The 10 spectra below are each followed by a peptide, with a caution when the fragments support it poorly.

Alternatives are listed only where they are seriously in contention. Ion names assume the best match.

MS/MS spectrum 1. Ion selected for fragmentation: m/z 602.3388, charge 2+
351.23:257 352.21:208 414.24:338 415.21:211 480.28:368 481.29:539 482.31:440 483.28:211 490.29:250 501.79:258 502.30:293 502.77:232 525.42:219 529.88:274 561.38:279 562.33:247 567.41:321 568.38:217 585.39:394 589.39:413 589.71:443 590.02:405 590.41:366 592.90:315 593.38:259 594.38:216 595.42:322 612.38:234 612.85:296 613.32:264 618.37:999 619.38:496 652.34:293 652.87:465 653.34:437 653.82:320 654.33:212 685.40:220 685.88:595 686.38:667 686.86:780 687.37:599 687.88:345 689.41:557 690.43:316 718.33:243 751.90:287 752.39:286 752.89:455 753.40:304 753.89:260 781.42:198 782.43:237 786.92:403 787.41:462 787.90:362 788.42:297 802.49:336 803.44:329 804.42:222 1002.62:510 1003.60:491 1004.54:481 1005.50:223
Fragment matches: 490.29 [y4] | 561.38 [y5] | 618.37 [y6] | 689.41 [y7] | 802.49 [y8] | 1002.62 [y10] | 501.79 [y10++] | 585.39 [b6] | 592.90 [precursor-H2O++] | 619.38 [y6 isotope] | 690.43 [y7 isotope]
Putative IDs: {"TVSILAGADSIR via the M+1 peak": "90%"}
Intensity explained: 21% | Protein match: Aspartate--tRNA(Asp/Asn) ligase (aspS, B7GPT0) | Location: 547-558 | Taxon: Bifidobacterium longum | Neutral mass: 1202.663 Da (M+1 peak) | Residues the ladder does not order: T1-V2, S3-I4, D9-R12

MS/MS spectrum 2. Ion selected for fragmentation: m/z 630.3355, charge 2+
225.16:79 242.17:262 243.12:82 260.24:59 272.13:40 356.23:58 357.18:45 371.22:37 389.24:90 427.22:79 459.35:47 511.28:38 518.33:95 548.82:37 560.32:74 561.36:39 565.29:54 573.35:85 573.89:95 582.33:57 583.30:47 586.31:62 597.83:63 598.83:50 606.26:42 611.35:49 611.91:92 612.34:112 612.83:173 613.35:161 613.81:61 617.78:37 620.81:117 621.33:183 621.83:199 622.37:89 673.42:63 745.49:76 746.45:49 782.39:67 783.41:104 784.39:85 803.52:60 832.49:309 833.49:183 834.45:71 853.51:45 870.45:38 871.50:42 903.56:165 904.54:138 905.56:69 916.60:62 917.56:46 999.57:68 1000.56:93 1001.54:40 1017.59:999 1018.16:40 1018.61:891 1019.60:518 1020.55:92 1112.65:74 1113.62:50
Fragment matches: 260.24 [y2] | 389.24 [y3] | 518.33 [y4] | 745.49 [y6] | 832.49 [y7] | 903.56 [y8] | 1017.59 [y9] | 573.35 [y10++] | 242.17 [b2] | 356.23 [b3] | 427.22 [b4] | 870.45 [b8] | 1112.65 [b10] | 613.35 [y5-H2O] | 1000.56 [y9-NH3] | 225.16 [b2-NH3] | 611.35 [b6-NH3] | 853.51 [b8-NH3] | 620.81 [precursor-H2O++] | 833.49 [y7 isotope] | 1001.54 [y9-NH3 isotope] | 1113.62 [b10 isotope]
Putative IDs: {"IQNASNLEELK via the M+1 peak": "99%"}
Intensity explained: 43% | Protein match: Phenylalanine--tRNA ligase alpha subunit (pheS, B7GTP9) | Location: 23-33 | Taxon: Bifidobacterium longum | Neutral mass: 1258.656 Da (M+1 peak) | Residues the ladder does not order: N6-L7

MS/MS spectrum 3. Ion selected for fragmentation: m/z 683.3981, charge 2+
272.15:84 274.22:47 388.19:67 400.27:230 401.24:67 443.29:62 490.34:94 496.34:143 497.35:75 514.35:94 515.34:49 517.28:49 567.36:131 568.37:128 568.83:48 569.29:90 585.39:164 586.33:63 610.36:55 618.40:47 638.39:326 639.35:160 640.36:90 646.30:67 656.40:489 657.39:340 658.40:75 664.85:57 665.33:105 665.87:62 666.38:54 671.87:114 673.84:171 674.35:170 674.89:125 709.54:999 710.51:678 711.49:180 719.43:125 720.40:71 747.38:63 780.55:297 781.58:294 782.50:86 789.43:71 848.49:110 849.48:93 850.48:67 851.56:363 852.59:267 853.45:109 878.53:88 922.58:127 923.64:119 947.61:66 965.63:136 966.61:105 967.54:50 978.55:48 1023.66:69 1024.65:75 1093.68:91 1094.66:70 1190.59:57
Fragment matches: 272.15 [y2] | 400.27 [y3] | 709.54 [y6] | 780.55 [y7] | 851.56 [y8] | 922.58 [y9] | 1023.66 [y10] | 568.83 [y11++] | 618.40 [y12++] | 443.29 [b4] | 514.35 [b5] | 585.39 [b6] | 656.40 [b7] | 965.63 [b10] | 1093.68 [b11] | 1190.59 [b12] | 496.34 [b5-H2O] | 567.36 [b6-H2O] | 638.39 [b7-H2O] | 848.49 [b9-H2O] | 947.61 [b10-H2O] | 673.84 [precursor-H2O++] | 401.24 [y3 isotope] | 586.33 [b6 isotope] | 639.35 [b7-H2O isotope] | 966.61 [b10 isotope] | 1094.66 [b11 isotope]
Putative IDs: {"EVLTAAAPLVQPR via the M+1 peak": "99%"}
Intensity explained: 52% | Protein match: Glutamate--tRNA ligase (gltX, Q8G709) | Location: 376-388 | Taxon: Bifidobacterium longum | Neutral mass: 1364.782 Da (M+1 peak) | Residues the ladder does not order: P8-V10

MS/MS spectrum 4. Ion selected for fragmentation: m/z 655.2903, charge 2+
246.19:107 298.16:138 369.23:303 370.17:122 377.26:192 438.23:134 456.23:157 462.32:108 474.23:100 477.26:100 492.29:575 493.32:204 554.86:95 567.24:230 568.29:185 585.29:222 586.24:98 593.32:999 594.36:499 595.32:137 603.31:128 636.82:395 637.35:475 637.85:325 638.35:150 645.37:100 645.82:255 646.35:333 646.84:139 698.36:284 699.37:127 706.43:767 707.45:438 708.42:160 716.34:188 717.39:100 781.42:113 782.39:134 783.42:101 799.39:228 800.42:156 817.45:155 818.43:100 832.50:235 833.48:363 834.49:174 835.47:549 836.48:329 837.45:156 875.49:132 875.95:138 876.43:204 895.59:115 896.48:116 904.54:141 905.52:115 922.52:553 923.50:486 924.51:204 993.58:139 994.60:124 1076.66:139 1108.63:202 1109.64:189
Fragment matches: 246.19 [y2] | 377.26 [y3] | 492.29 [y4] | 593.32 [y5] | 706.43 [y6] | 835.47 [y7] | 922.52 [y8] | 993.58 [y9] | 1108.63 [y10] | 554.86 [y10++] | 474.23 [b5] | 603.31 [b6] | 716.34 [b7] | 817.45 [b8] | 298.16 [b3-H2O] | 369.23 [b4-H2O] | 456.23 [b5-H2O] | 585.29 [b6-H2O] | 698.36 [b7-H2O] | 799.39 [b8-H2O] | 645.82 [precursor-H2O++] | 493.32 [y4 isotope] | 586.24 [b6-H2O isotope] | 594.36 [y5 isotope] | 699.37 [b7-H2O isotope] | 707.45 [y6 isotope] | 717.39 [b7 isotope] | 836.48 [y7 isotope]
Putative IDs: {"EADASELTDMAR via the M+1 peak": "99%"}
Intensity explained: 55% | Protein match: Thiamine biosynthesis bifunctional protein ThiEC (thiE/thiC, Q8G7X1) | Location: 53-64 | Taxon: Bifidobacterium longum | Neutral mass: 1308.566 Da (M+1 peak) | Residues the ladder does not order: E1-A2, A11-R12

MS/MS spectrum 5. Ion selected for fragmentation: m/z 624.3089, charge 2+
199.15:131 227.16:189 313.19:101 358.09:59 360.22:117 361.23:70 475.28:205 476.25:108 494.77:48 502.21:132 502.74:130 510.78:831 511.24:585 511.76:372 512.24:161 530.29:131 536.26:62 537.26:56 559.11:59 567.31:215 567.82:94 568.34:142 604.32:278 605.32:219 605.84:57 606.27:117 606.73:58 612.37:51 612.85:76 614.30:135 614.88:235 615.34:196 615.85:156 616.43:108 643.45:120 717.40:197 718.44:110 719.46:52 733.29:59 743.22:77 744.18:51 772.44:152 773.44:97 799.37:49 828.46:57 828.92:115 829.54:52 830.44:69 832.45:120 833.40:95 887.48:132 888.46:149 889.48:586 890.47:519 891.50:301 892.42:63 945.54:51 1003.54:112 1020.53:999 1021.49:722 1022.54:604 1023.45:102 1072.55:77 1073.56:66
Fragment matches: 360.22 [y3] | 475.28 [y4] | 604.32 [y5] | 717.40 [y6] | 832.45 [y7] | 889.48 [y8] | 1020.53 [y9] | 510.78 [y9++] | 567.31 [y10++] | 227.16 [b2] | 530.29 [b5] | 643.45 [b6] | 772.44 [b7] | 887.48 [b8] | 1072.55 [b10] | 199.15 [a2] | 614.88 [precursor-H2O++] | 718.44 [y6 isotope] | 773.44 [b7 isotope] | 1021.49 [y9 isotope] | 1073.56 [b10 isotope]
Putative IDs: {"ILMGDLEDGQR via the M+1 peak": "99%"}
Intensity explained: 49% | Protein match: ATPase AAA-2 domain protein (Blon_0702, B7GPS6) | Location: 792-802 | Taxon: Bifidobacterium longum | Neutral mass: 1246.603 Da (M+1 peak) | Residues the ladder does not order: G9-Q10

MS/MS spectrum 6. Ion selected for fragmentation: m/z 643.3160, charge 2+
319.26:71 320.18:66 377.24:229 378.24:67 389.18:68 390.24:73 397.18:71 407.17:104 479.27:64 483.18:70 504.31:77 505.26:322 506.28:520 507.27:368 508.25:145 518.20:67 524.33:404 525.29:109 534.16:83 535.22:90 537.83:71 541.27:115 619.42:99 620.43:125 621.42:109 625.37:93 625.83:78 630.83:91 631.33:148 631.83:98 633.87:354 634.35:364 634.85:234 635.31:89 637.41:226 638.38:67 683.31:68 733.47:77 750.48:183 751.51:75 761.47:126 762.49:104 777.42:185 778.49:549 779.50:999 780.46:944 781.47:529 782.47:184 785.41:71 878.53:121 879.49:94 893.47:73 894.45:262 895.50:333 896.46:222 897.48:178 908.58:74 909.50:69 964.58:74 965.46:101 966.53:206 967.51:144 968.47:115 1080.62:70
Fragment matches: 377.24 [y3] | 524.33 [y4] | 637.41 [y5] | 319.26 [y5++] | 750.48 [y6] | 878.53 [y7] | 1080.62 [y9] | 407.17 [b4] | 535.22 [b5] | 761.47 [b7] | 908.58 [b8] | 506.28 [y4-H2O] | 619.42 [y5-H2O] | 389.18 [b4-H2O] | 390.24 [b4-NH3] | 518.20 [b5-NH3] | 631.33 [b6-NH3] | 633.87 [precursor-H2O++] | 378.24 [y3 isotope] | 525.29 [y4 isotope] | 638.38 [y5 isotope] | 751.51 [y6 isotope]
Putative IDs: {"FGSDQILFSDR via the M+1 peak": "98%"}
Intensity explained: 29% | Protein match: UPF0182 protein BL1029 (BL1029, Q8G5I3) | Location: 618-628 | Taxon: Bifidobacterium longum | Neutral mass: 1284.617 Da (M+1 peak) | Residues the ladder does not order: F1-G2, S3-D4, S9-R11

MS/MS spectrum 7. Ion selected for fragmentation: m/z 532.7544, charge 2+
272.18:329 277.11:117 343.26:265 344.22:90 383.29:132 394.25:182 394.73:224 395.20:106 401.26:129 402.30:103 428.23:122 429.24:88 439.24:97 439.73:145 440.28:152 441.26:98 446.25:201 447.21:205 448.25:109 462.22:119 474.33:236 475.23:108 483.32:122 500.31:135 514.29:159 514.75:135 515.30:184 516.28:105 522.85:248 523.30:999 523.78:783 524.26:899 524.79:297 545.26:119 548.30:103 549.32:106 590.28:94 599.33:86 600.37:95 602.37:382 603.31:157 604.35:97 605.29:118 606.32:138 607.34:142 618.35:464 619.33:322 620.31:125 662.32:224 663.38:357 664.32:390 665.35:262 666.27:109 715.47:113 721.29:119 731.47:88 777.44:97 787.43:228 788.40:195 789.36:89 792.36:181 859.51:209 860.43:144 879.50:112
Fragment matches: 272.18 [y2] | 343.26 [y3] | 474.33 [y4] | 545.26 [y5] | 602.37 [y6] | 715.47 [y7] | 859.51 [y9] | 462.22 [b5] | 590.28 [b7] | 721.29 [b8] | 792.36 [b9] | 523.30 [precursor-H2O++] | 603.31 [y6 isotope] | 860.43 [y9 isotope]
Putative IDs: {"GM(ox)GSLGAMAPR via the M+1 peak": "95%"}
Intensity explained: 27% | Protein match: Inosine-5'-monophosphate dehydrogenase (guaB, Q8G3N6) | Location: 436-446 | Taxon: Bifidobacterium longum | Neutral mass: 1063.494 Da (M+1 peak) | Residues the ladder does not order: G1-M2, G3-S4, P10-R11

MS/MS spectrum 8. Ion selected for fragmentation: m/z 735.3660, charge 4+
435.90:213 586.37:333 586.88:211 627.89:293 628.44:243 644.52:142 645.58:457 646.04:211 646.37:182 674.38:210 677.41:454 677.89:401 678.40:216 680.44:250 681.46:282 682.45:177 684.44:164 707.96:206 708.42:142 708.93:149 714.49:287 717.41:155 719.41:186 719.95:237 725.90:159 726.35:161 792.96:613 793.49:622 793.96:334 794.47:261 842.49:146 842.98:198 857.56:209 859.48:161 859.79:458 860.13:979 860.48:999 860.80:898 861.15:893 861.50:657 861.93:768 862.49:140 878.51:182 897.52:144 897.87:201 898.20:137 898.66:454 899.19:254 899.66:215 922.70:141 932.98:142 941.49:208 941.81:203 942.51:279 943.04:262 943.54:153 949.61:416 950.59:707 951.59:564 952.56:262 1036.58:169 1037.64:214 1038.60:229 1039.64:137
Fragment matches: 714.49 [y8] | 707.96 [y13++] | 792.96 [y15++] | 842.49 [y16++] | 941.49 [b8] | 627.89 [b11++] | 677.41 [b12++] | 1036.58 [b9-H2O] | 942.51 [y18++ or y26+++]
Putative IDs: {"LPDQKEDDIEAVLGQDWDRPTGAGVGR via the M+1 peak": "75%"}
Neutral mass: 2937.435 Da (M+1 peak)

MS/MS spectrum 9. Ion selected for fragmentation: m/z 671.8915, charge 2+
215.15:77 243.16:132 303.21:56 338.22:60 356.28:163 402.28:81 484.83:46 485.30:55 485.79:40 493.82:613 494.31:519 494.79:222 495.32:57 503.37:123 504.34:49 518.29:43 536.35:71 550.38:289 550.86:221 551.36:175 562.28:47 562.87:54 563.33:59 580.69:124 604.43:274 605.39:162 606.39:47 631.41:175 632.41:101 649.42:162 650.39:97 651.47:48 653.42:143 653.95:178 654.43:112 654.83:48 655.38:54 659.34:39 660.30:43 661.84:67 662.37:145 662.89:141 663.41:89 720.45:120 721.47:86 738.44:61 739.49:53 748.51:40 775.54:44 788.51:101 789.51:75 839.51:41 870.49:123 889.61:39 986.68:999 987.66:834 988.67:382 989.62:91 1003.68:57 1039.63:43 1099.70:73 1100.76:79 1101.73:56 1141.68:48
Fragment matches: 303.21 [y2] | 402.28 [y3] | 503.37 [y4] | 604.43 [y5] | 788.51 [y7] | 889.61 [y8] | 986.68 [y9] | 493.82 [y9++] | 1099.70 [y10] | 550.38 [y10++] | 243.16 [b2] | 356.28 [b3] | 738.44 [b7] | 839.51 [b8] | 1039.63 [b10] | 536.35 [b5-H2O] | 649.42 [b6-H2O] | 720.45 [b7-H2O] | 215.15 [a2] | 662.37 [precursor-H2O++] | 504.34 [y4 isotope]
Putative IDs: {"EILPTLATTVQR via the M+1 peak": "99%"}
Intensity explained: 41% | Protein match: Phenylalanine--tRNA ligase beta subunit (pheT, Q8G5E8) | Location: 596-607 | Taxon: Bifidobacterium longum | Neutral mass: 1341.768 Da (M+1 peak) | Residues the ladder does not order: E1-I2, L6-A7, Q11-R12

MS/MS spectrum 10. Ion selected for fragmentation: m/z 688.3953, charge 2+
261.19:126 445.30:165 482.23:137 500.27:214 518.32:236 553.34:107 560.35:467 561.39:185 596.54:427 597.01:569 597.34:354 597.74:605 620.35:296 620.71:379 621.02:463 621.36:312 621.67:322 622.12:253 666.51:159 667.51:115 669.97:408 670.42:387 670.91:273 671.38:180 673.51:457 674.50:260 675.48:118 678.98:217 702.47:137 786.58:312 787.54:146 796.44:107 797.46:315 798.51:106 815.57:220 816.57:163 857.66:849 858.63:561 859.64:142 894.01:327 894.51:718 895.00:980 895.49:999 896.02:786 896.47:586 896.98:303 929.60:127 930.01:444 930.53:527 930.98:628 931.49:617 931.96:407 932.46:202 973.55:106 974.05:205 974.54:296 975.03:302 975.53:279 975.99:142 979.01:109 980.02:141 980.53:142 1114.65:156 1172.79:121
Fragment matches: 261.19 [y2] | 445.30 [y4] | 560.35 [y5] | 673.51 [y6] | 786.58 [y7] | 857.66 [y8] | 1172.79 [y11] | 518.32 [b5] | 702.47 [b7] | 815.57 [b8] | 930.53 [b9] | 1114.65 [b11] | 500.27 [b5-H2O] | 678.98 [precursor-H2O++] | 561.39 [y5 isotope] | 674.50 [y6 isotope] | 787.54 [y7 isotope] | 858.63 [y8 isotope]
Putative IDs: {"TTTTIALIDALNK via the M+1 peak": "99%"}
Intensity explained: 26% | Protein match: Formate--tetrahydrofolate ligase (fhs, Q8G700) | Location: 57-69 | Taxon: Bifidobacterium longum | Neutral mass: 1374.776 Da (M+1 peak) | Residues the ladder does not order: T3-I5, A10-L11, N12-K13

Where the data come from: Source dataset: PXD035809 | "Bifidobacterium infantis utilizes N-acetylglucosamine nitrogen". The study covers Bifidobacterium longum subsp. infantis and Bifidobacterium longum subsp. infantis ATCC 15697 = JCM 1222 = DSM 20088. The study tests whether Bifidobacterium longum subsp. infantis can use the nitrogen in N-acetylglucosamine (NAG), an amino sugar residue of human milk oligosaccharides, as a nitrogen source. The type strain was grown in modified MRS with complex nitrogen, L-cysteine only, or L-cysteine plus NAG, in triplicate. Some cultures carried 15N-labeled NAG or 15N-labeled L-cysteine so that incorporation into the proteome could be tracked and compared. The sample: strain: ATCC 15697 (UMA 272); material: cells; medium: modified MRS with L-cysteine 0.03% and N-acetylglucosamine 2%; treatment: 15N-labeled N-acetylglucosamine; time: mid-exponential phase. Proteins were cut into peptides with trypsin. The mass spectrometer was Orbitrap Fusion. Low-resolution MS/MS; allow 0.5 m/z on fragment masses.